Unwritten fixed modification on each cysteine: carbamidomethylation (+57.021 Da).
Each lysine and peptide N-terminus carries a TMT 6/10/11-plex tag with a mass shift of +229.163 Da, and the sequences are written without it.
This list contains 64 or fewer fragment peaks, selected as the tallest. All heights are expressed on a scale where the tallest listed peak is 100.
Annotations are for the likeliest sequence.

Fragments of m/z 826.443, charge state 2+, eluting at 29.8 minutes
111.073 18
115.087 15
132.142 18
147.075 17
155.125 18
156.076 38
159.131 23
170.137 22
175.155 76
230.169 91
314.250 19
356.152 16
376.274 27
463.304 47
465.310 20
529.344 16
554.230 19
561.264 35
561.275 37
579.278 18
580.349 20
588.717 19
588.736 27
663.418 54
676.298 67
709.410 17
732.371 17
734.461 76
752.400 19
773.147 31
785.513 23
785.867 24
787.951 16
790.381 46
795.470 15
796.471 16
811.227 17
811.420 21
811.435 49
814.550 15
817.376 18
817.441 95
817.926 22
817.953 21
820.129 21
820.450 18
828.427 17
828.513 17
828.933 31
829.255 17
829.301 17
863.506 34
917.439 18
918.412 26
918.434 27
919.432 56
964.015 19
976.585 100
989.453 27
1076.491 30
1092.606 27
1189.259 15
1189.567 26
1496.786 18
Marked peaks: [(230.169, "intact tag"), (376.274, "y1"), (463.304, "y2"), (561.275, "b3"), (663.418, "y4"), (676.298, "b4"), (734.461, "y5"), (817.441, "parent-H2O^2"), (817.926, "parent-NH3^2"), (863.506, "y6"), (918.434, "b6"), (976.585, "y7"), (989.453, "b7"), (1076.491, "b8"), (1189.567, "b9")]
Candidate: SEDDLEASISK
Reliability: 99%
Calculated monoisotopic mass: 1650.8718 Da; Share of listed intensity explained: 40%; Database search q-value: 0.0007; Source protein: Tropinone reductase (HaLaN_02625, A0A699YCM7); Neutral mass: 1650.871 Da; Order taken from the database: S1-D3

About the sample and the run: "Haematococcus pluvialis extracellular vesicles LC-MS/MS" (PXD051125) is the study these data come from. Experimental condition: organism: Haematococcus pluvialis; material: extracellular vesicles from culture medium; treatment: high light (350 µmol/m2/s) and sodium acetate (45 mM) stress; extract: exosome protein extraction kit, tryptic peptides; method: TMT labelling, HPLC fractionation, LC-MS/MS. The digesting enzyme was trypsin.